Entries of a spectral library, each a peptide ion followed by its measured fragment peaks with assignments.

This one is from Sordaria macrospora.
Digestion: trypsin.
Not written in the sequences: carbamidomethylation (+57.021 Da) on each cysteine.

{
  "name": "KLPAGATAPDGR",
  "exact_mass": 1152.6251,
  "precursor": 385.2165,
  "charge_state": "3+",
  "mz": [84.081, 86.097, 99.092, 110.072, 126.458, 129.055, 129.102, 136.076, 141.103, 145.098, 147.065, 169.097, 171.149, 173.092, 175.119, 185.117, 197.165, 199.144, 212.103, 215.113, 222.614, 226.119, 232.140, 239.096, 242.186, 269.160, 286.133, 297.156, 297.191, 311.190, 324.198, 330.142, 332.710, 335.667, 347.168, 369.200, 371.238, 380.192, 398.202, 423.235, 427.195, 444.220, 450.272, 451.230, 467.298, 469.242, 484.225, 510.337, 515.259, 520.327, 521.308, 538.336, 571.259, 595.354, 611.381, 616.303, 621.370, 622.359, 639.379, 670.324, 710.415, 726.355, 797.383, 1126.646],
  "intensity": [24, 11, 2, 5, 2, 5, 39, 6, 8, 9, 4, 8, 32, 4, 7, 4, 5, 5, 2, 3, 37, 10, 95, 2, 3, 2, 3, 21, 3, 4, 2, 3, 6, 7, 25, 24, 2, 20, 8, 6, 4, 100, 4, 3, 12, 4, 3, 5, 17, 2, 2, 18, 43, 2, 2, 9, 25, 3, 9, 8, 2, 4, 3, 2],
  "assignment": ["immonium K-NH3", "immonium L/I", "", "", "", "", "", "", "int(PA-CO)", "int(AT-CO)", "", "int(PA)", "", "int(AT)", "y1+", "", "", "", "", "y2-NH3+", "y4++", "int(PAG)", "y2+", "", "b2+", "", "", "int(PAGA)", "", "b7-H2O++", "", "y3-NH3+", "", "", "y3+", "", "", "", "int(PAGAT)", "", "y4-NH3+", "y4+", "b5-NH3+", "", "b5+", "int(PAGATA)", "", "a6+", "y5+", "b6-H2O+", "b6-NH3+", "b6+", "", "", "", "y6+", "b7-H2O+", "b7-NH3+", "b7+", "y7-NH3+", "b8+", "y8-H2O+", "y9-H2O+", ""]
}
Probability correct: 99%

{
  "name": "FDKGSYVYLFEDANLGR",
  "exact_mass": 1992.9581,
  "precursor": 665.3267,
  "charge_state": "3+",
  "mz": [158.093, 175.119, 186.088, 232.140, 233.164, 235.144, 249.124, 249.159, 261.160, 263.139, 277.118, 277.153, 301.114, 308.123, 317.175, 345.225, 385.195, 391.195, 392.147, 407.191, 424.220, 426.201, 442.239, 459.266, 466.726, 480.727, 513.277, 517.267, 530.303, 535.279, 554.261, 628.303, 645.331, 650.310, 670.322, 680.304, 698.324, 732.340, 756.366, 757.345, 769.379, 774.374, 779.371, 797.383, 798.376, 811.411, 813.372, 823.385, 861.361, 885.409, 903.426, 904.416, 921.442, 932.435, 942.440, 944.450, 960.444, 974.461, 1034.519, 1045.535, 1055.511, 1073.529, 1197.594, 1976.055],
  "intensity": [1, 7, 2, 10, 9, 3, 9, 8, 3, 1, 7, 2, 3, 1, 4, 7, 2, 2, 4, 2, 2, 1, 2, 9, 2, 1, 1, 2, 43, 6, 2, 2, 59, 4, 2, 4, 17, 1, 9, 2, 4, 65, 7, 43, 3, 6, 1, 1, 5, 4, 1, 2, 100, 5, 4, 2, 45, 2, 23, 2, 2, 16, 7, 1],
  "assignment": ["y1-NH3+", "y1+", "int(AN)", "y2+", "int(LF-CO)", "int(YV-CO)", "int(FE-CO)", "int(YL-CO)", "int(LF)", "int(YV)", "int(FE)", "int(YL)", "int(DAN)", "int(GSY)", "", "y3+", "", "b3+", "int(FED)", "int(GSYV)", "int(YLF)", "int(YVY)", "y4-NH3+", "y4+", "", "b8++", "y5-NH3+", "", "y5+", "", "", "y6-NH3+", "y6+", "", "", "b6-H2O+", "", "", "y7-H2O+", "y7-NH3+", "", "y7+", "b7-H2O+", "b7+", "", "", "", "", "", "", "y8-H2O+", "y8-NH3+", "y8+", "", "b8-H2O+", "", "b8+", "", "y9+", "a9+", "b9-H2O+", "b9+", "y10+", ""]
}
Probability correct: 99%

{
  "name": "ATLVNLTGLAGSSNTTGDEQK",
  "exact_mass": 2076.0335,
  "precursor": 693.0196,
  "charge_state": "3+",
  "mz": [143.115, 145.097, 147.113, 155.081, 171.113, 173.092, 185.165, 200.139, 213.161, 214.118, 215.139, 244.129, 257.161, 258.144, 268.166, 272.160, 275.171, 286.176, 327.203, 343.197, 357.250, 385.246, 386.203, 404.214, 455.261, 482.265, 499.287, 519.240, 570.328, 576.262, 595.348, 612.374, 637.342, 677.312, 680.338, 752.430, 760.344, 770.442, 771.435, 778.357, 865.512, 866.505, 874.386, 875.379, 882.404, 883.515, 892.396, 961.410, 963.405, 979.438, 995.487, 1049.438, 1066.464, 1088.453, 1105.462, 1106.464, 1123.482, 1158.486, 1176.505, 1178.487, 1194.528, 1364.616, 1448.662, 1466.653],
  "intensity": [8, 18, 15, 8, 9, 33, 15, 13, 9, 12, 10, 13, 8, 18, 98, 20, 17, 25, 17, 8, 16, 12, 28, 17, 14, 15, 13, 11, 8, 73, 8, 14, 10, 100, 20, 23, 8, 17, 9, 55, 8, 9, 11, 23, 17, 15, 52, 12, 8, 44, 9, 15, 24, 12, 17, 47, 84, 11, 23, 11, 45, 8, 12, 8],
  "assignment": ["", "a2+", "y1+", "b2-H2O+", "int(GL)", "b2+", "int(LV-CO)", "", "int(LV)", "int(VN)", "int(TL)", "", "y2-H2O+", "y2-NH3+", "b3-H2O+", "int(LTG)", "y2+", "b3+", "int(LVN)", "int(TGLA)", "a4+", "b4+", "y3-H2O+", "y3+", "", "b5-NH3+", "b5+", "y4+", "", "y5+", "b6-NH3+", "b6+", "", "y6+", "", "b8-H2O+", "y7-H2O+", "b8+", "", "y7+", "b9-H2O+", "b9-NH3+", "y8-H2O+", "y8-NH3+", "", "b9+", "y8+", "y9-H2O+", "", "y9+", "", "y10-NH3+", "y10+", "", "y11-H2O+", "y11-NH3+", "y11+", "", "y12-H2O+", "", "y12+", "y14+", "y15-NH3+", ""]
}
Probability correct: 99%

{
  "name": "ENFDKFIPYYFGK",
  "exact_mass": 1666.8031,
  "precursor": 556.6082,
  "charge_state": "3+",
  "mz": [120.081, 129.102, 130.086, 136.075, 147.113, 181.061, 186.124, 199.072, 204.134, 226.082, 226.119, 231.150, 233.128, 244.093, 244.129, 261.123, 263.103, 283.145, 299.140, 301.821, 311.140, 327.132, 345.156, 351.202, 361.260, 373.150, 373.192, 387.694, 391.201, 424.186, 425.145, 476.285, 488.179, 504.287, 506.190, 514.265, 520.255, 538.266, 543.260, 571.252, 581.236, 598.261, 599.246, 600.280, 612.384, 616.271, 623.352, 634.285, 646.283, 651.348, 677.326, 735.345, 736.337, 745.326, 753.354, 756.373, 763.338, 764.331, 774.384, 781.351, 848.431, 876.423, 887.472, 894.439],
  "intensity": [39, 30, 4, 9, 8, 3, 7, 3, 23, 9, 7, 3, 24, 7, 8, 29, 2, 4, 4, 9, 3, 7, 5, 36, 2, 4, 3, 13, 7, 25, 2, 3, 4, 2, 2, 38, 3, 4, 8, 7, 2, 4, 2, 5, 2, 9, 2, 6, 2, 2, 34, 6, 2, 22, 2, 3, 51, 11, 100, 27, 2, 6, 3, 5],
  "assignment": ["immonium F", "y1-H2O+", "y1-NH3+", "immonium Y", "y1+", "", "y2-H2O+", "", "y2+", "b2-H2O+", "", "", "int(PY-CO)", "b2+", "int(DK)", "int(PY)", "int(FD)", "int(YF-CO)", "int(YY-CO)", "", "int(YF)", "int(YY)", "", "y3+", "", "b3-H2O+", "", "y6++", "", "int(PYY)", "", "", "b4-H2O+", "", "b4+", "y4+", "", "int(FDKF)", "", "int(PYYF)", "", "", "", "", "", "b5-H2O+", "", "b5+", "", "", "y5+", "", "", "", "a6+", "", "b6-H2O+", "b6-NH3+", "y6+", "b6+", "", "b7-H2O+", "y7+", "b7+"]
}
Probability correct: 99%